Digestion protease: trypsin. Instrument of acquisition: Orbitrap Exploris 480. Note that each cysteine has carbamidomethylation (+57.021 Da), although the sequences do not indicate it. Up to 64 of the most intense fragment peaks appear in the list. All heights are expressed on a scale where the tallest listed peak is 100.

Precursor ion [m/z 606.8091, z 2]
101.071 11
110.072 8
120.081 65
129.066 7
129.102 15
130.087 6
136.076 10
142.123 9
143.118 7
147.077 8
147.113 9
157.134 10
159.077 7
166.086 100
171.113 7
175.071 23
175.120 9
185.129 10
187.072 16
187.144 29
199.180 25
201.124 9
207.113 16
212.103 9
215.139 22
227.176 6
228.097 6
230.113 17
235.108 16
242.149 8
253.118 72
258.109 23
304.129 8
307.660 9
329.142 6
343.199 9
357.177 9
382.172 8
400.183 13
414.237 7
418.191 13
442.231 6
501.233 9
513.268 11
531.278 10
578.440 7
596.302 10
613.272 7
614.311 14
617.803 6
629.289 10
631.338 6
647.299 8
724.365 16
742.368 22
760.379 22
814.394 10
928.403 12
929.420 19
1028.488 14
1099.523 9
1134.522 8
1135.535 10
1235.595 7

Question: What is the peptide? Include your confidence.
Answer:
- ITGSTATQLSSF | 0.99

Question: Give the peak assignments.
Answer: y1 at 166.086, y2 at 253.118, y11 at 1099.523, b2 at 215.139, b6 at 531.278, b8 at 760.379, y2-H2O at 235.108, b5-H2O at 442.231, b6-H2O at 513.268, b7-H2O at 614.311, b8-H2O at 742.368, a2 at 187.144, int(SS-CO) at 147.077, int(TG) at 159.077, int(SS) at 175.071, int(LS) at 201.124, int(TQ-H2O) at 212.103, int(TQ) at 230.113, int(QL) at 242.149, int(TQL) at 343.199, int(ATQL) at 414.237, imm. Q at 101.071, imm. F at 120.081

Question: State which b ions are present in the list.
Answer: b2, b6 and b8.

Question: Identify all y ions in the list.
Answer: y1, y2 and y11.

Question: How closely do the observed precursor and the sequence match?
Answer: The m/z calculates to 606.8090, so the error is +0.2 ppm.

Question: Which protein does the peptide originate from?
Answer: ATP synthase subunit d, mitochondrial (ATP7, P30902), residues 22 to 33.